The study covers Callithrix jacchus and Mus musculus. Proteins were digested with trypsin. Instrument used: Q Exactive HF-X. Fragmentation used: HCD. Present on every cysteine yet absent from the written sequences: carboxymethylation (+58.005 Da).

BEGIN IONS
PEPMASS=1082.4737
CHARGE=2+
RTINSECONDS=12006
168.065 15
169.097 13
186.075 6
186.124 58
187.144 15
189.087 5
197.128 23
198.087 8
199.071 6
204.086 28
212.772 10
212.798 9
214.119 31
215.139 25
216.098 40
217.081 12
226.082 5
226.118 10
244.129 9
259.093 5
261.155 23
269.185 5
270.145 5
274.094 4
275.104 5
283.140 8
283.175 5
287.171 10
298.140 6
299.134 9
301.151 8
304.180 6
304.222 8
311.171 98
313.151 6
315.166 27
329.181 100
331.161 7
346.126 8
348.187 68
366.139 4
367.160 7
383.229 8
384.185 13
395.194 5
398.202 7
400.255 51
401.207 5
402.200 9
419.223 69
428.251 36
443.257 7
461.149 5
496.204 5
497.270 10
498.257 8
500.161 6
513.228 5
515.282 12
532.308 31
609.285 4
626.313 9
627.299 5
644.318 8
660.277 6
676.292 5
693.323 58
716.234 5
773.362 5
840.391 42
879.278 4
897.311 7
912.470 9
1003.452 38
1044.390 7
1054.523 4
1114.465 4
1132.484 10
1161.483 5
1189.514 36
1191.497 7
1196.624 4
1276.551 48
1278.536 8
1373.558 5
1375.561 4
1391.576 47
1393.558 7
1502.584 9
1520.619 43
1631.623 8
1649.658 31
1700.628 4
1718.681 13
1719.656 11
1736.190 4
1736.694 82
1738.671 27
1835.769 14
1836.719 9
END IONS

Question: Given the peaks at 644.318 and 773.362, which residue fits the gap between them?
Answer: Delta = 129.044; match: glutamate (E) (residue mass 129.043).

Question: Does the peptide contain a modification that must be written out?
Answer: No, none.

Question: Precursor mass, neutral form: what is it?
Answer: The expression (m/z − 1.00728) × 2 evaluates to 2162.933 Da.

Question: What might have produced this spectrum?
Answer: ITNVSEEDSGEYFCLASNK
Assignment confidence: almost certain, 99%
Close rivals: -

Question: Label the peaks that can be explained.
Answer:
m/z 329.181: b(3)
m/z 311.171: b(3)-H2O
m/z 1736.694: y(15)
m/z 419.223: y(4)
m/z 348.187: y(3)
m/z 693.323: y(6)
m/z 186.124: int. NV-CO
m/z 400.255: a(4)
m/z 1276.551: y(11)
m/z 1391.576: y(12)
m/z 1520.619: y(13)
m/z 840.391: y(7)
m/z 216.098: int. TN
m/z 1003.452: y(8)
m/z 428.251: b(4)
m/z 1189.514: y(10)
m/z 214.119: int. NV
m/z 532.308: y(5)
m/z 1649.658: y(14)
m/z 315.166: int. TNV
m/z 215.139: b(2)
m/z 197.128: b(2)-H2O
m/z 261.155: y(2)
m/z 187.144: a(2)
m/z 1835.769: y(16)
m/z 1718.681: y(15)-H2O
m/z 515.282: b(5)
m/z 217.081: int. SE
m/z 1719.656: y(15)-NH3
m/z 497.270: b(5)-H2O
m/z 402.200: y(4)-NH3
m/z 244.129: y(2)-NH3
m/z 626.313: b(6)-H2O
m/z 198.087: int. TN-H2O
m/z 283.140: int. NVS-H2O
m/z 346.126: int. SEE
m/z 301.151: int. NVS
m/z 498.257: b(5)-NH3
m/z 644.318: b(6)
m/z 331.161: y(3)-NH3
m/z 199.071: int. SE-H2O
m/z 627.299: b(6)-NH3
m/z 773.362: b(7)
m/z 1161.483: b(11)
m/z 275.104: int. CL
m/z 1373.558: y(12)-H2O
m/z 461.149: int. SEED
m/z 189.087: int. SE-CO
m/z 259.093: int. EE
m/z 676.292: y(6)-NH3

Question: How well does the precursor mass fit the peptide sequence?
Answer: The m/z calculates to 1082.4730, so the error is +0.7 ppm.

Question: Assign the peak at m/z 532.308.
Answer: m/z 532.308 = y(5); the last 5 residues (LASNK), charge 1+.

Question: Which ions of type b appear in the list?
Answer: b2, b3, b4, b5, b6, b7 and b11.

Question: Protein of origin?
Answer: Neurofascin (Nfasc, Q810U3, Mus musculus), residues 303 to 321 (not unique: other genes encoding it, 1).